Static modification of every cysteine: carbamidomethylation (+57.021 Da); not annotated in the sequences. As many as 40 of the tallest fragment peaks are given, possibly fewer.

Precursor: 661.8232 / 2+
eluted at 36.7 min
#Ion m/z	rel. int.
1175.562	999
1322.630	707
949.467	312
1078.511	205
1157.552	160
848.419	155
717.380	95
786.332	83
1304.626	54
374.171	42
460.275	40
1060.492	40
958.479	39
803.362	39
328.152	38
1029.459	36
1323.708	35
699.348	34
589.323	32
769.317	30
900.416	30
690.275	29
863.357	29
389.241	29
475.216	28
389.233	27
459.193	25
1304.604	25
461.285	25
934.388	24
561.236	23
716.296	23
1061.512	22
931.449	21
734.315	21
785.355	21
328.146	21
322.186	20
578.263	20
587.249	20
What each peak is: 328.152: int PET, 374.171: b3, 389.241: y3, 459.193: int PETM, 460.275: y4, 475.216: b4, 587.249: int PETMQ, 589.323: y5, 716.296: b6-H2O, 717.380: y6, 734.315: b6, 848.419: y7, 863.357: b7, 931.449: y8-H2O, 934.388: b8, 949.467: y8, 1029.459: b9-H2O, 1060.492: y9-H2O, 1078.511: y9, 1157.552: y10-H2O, 1175.562: y10, 1322.630: prec
Interpretation: FPETMQEALEK
Match probability: 0.99
Molecular formula: C58H91N13O20S
Theoretical neutral mass: 1321.6224 Da
Precursor mass error: +7.1 ppm
Matched intensity: 84%
From protein: Beta-ketoacyl-[acyl-carrier-protein] synthase III (fabH, A0A3M7TEI9)

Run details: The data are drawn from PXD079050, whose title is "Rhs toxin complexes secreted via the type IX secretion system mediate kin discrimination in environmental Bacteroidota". Derived from Chryseobacterium nematophagum. Sample details: material: culture supernatant (secreted proteins); time: overnight culture; extract: TCA precipitation. Digested with trypsin. Measurements were performed with timsTOF HT as the instrument.